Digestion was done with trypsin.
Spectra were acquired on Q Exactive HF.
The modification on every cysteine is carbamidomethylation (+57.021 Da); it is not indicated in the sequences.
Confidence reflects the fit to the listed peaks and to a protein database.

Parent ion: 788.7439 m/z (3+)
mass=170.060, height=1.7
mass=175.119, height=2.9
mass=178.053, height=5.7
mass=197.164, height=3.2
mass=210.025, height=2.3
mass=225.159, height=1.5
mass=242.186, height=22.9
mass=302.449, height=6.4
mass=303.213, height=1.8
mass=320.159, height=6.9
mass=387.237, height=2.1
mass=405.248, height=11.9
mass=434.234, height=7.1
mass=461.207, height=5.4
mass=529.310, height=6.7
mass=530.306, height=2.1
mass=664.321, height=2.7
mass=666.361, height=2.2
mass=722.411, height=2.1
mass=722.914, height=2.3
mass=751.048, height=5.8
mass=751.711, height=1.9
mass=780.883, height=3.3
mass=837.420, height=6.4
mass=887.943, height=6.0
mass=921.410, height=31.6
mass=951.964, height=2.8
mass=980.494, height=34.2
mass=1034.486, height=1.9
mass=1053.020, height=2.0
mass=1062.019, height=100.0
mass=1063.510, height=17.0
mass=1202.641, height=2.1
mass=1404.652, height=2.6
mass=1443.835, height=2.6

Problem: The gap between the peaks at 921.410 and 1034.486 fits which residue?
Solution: The residue mass of leucine or isoleucine (L/I) is 113.084, which matches the gap of 113.076.

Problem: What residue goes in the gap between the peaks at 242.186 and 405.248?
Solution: A gap of 163.062 fits tyrosine (Y), residue mass 163.063.

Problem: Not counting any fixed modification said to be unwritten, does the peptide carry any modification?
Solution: Modifications to report: none.

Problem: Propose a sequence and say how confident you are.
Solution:
1. LKYGQTIRPICLPCTEGTTR (99%)

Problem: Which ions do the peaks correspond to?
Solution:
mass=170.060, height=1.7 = unassigned
mass=175.119, height=2.9 = y1
mass=178.053, height=5.7 = unassigned
mass=197.164, height=3.2 = unassigned
mass=210.025, height=2.3 = unassigned
mass=225.159, height=1.5 = b2-NH3
mass=242.186, height=22.9 = b2
mass=302.449, height=6.4 = unassigned
mass=303.213, height=1.8 = unassigned
mass=320.159, height=6.9 = unassigned
mass=387.237, height=2.1 = b3-H2O
mass=405.248, height=11.9 = b3
mass=434.234, height=7.1 = y4
mass=461.207, height=5.4 = y8 2+
mass=529.310, height=6.7 = b9 2+
mass=530.306, height=2.1 = unassigned
mass=664.321, height=2.7 = y6
mass=666.361, height=2.2 = unassigned
mass=722.411, height=2.1 = b12 2+
mass=722.914, height=2.3 = b12 2+ M+1
mass=751.048, height=5.8 = y19 3+
mass=751.711, height=1.9 = unassigned
mass=780.883, height=3.3 = y13 2+
mass=837.420, height=6.4 = y14 2+
mass=887.943, height=6.0 = y15 2+
mass=921.410, height=31.6 = y8
mass=951.964, height=2.8 = y16 2+
mass=980.494, height=34.2 = y17 2+
mass=1034.486, height=1.9 = y9
mass=1053.020, height=2.0 = y18-H2O 2+
mass=1062.019, height=100.0 = y18 2+
mass=1063.510, height=17.0 = unassigned
mass=1202.641, height=2.1 = unassigned
mass=1404.652, height=2.6 = y12
mass=1443.835, height=2.6 = b12